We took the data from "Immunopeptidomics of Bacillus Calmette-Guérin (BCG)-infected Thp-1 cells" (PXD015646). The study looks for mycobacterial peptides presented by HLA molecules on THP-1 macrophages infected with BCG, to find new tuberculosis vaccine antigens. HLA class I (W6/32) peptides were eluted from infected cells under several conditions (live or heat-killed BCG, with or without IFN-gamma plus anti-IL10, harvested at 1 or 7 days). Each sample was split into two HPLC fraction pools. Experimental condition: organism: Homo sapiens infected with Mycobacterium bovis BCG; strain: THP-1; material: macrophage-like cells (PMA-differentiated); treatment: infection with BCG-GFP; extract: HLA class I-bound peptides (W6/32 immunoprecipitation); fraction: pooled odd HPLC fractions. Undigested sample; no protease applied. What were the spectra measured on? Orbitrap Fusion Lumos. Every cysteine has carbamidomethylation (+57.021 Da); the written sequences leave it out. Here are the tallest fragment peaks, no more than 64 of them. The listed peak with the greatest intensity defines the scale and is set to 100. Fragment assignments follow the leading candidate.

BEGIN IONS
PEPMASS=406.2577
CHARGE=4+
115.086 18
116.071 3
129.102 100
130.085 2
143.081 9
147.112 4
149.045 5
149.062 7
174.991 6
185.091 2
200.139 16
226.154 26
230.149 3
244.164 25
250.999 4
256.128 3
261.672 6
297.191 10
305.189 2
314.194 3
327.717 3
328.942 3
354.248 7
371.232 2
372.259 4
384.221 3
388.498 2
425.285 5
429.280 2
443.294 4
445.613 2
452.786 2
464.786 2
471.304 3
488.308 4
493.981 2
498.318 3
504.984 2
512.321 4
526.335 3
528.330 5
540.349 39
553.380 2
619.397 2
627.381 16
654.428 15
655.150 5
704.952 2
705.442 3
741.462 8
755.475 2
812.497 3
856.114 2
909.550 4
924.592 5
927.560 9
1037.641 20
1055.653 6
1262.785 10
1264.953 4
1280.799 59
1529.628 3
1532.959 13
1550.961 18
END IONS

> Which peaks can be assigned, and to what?
147.112 (y1 +K) | 244.164 (y2 +P) | 372.259 (y3 +K) | 443.294 (y4 +A) | 540.349 (y5 +P) | 627.381 (y6 +S) | 314.194 (y6^2+) | 755.475 (y7 +K) | 927.560 (y9 +AT) | 1055.653 (y10 +K) | 528.330 (y10^2+) | 1280.799 (y12 +PK) | 704.952 (y13^2+ +K) | 493.981 (y14^3+ +A) | 1550.961 (y15 +A) | 388.498 (y15^4+) | 143.081 (b2 +AA) | 498.318 (b10^2+) | 129.102 (y1-18) | 130.085 (y1-17) | 226.154 (y2-18) | 354.248 (y3-18) | 425.285 (y4-18) | 305.189 (y6-18^2+) | 909.550 (y9-18) | 1037.641 (y10-18) | 1262.785 (y12-18) | 1532.959 (y15-18) | 115.086 (a2) | 185.091 (internal SP) | 200.139 (internal AK) | 230.149 (internal TK) | 256.128 (internal SPA) | 297.191 (internal AKP) | 384.221 (internal KSPA) | 429.280 (internal KKAT) | 526.335 (internal PKKAT) | 654.428 (internal PKKATK)

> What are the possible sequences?
1. AAAKPKKATKSPAKPK (0.99)